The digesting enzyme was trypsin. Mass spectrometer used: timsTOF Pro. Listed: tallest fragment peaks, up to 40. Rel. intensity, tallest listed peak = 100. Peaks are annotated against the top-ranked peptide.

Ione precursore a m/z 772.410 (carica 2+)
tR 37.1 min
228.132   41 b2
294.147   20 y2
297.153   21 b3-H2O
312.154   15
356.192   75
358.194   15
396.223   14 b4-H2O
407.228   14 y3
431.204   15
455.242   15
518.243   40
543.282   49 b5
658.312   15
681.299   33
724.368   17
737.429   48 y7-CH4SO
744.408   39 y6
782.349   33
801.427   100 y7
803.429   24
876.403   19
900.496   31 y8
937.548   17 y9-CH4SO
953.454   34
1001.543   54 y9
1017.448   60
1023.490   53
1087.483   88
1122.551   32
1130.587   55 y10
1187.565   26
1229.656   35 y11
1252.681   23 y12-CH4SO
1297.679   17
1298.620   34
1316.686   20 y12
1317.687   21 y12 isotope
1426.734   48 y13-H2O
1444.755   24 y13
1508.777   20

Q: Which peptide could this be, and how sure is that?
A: VQSVETVGSLHIM(ox)K
How sure: confident, 99%
Alternatives: none in contention

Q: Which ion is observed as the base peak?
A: You are looking at y7 at m/z 801.427, which corresponds to the last 7 residues (GSLHIMK), charge 1+.

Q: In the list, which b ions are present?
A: b2 and b5.

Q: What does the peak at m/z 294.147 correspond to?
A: m/z 294.147 corresponds to y2, i.e. the last 2 residues (MK), charge 1+.